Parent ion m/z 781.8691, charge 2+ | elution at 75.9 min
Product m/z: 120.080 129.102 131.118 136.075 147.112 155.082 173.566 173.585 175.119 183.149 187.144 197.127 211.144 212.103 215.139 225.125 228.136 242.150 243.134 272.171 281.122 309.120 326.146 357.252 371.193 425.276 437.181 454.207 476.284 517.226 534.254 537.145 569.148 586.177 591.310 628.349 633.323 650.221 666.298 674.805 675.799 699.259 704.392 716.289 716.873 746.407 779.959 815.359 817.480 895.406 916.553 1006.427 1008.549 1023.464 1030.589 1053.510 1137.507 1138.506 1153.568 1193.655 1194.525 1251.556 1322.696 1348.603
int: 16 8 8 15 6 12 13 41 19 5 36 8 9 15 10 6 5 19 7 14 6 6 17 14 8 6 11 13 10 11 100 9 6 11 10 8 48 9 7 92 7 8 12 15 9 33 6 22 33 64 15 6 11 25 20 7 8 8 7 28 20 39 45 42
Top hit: TLPGGNQC[Methylthio]IVPIC[Methylthio]R
Conf.: 0.99
Molecular formula: C64H111N19O18S4
Calculated monoisotopic mass: 1561.7237 Da
Intensity explained: 55%
Bond coverage: 10 of 13
Measured neutral mass: 1561.724 Da
Order taken from the database: T1-L2, P11-C13
Peak identities: [(155.082, "int. PG"), (175.119, "y(1)+"), (183.149, "int. LP-CO"), (187.144, "a(2)+"), (197.127, "b(2)-H2O+"), (211.144, "int. LP"), (212.103, "int. PGG"), (215.139, "b(2)+"), (326.146, "int. PGGN"), (454.207, "int. PGGNQ"), (517.226, "y(4)-NH3+"), (534.254, "y(4)+"), (633.323, "y(5)+"), (666.298, "y(12)-NH3++"), (674.805, "y(12)++"), (746.407, "y(6)+"), (895.406, "y(7)+"), (1023.464, "y(8)+"), (1137.507, "y(9)+"), (1138.506, "y(9)+ isotope"), (1194.525, "y(10)+"), (1251.556, "y(11)+"), (1348.603, "y(12)+")]

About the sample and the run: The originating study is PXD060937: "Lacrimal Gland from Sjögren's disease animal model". Organism of origin: Mus musculus. Experimental condition: material: lacrimal gland; strain: NOR/LtJ (NOD-derived); health: Sjögren's disease model (dry eye); time: 38 weeks of age; extract: urea lysate, S-Trap tryptic digest. Proteins were subjected to digestion with trypsin. Setup: Orbitrap Fusion ETD, HCD.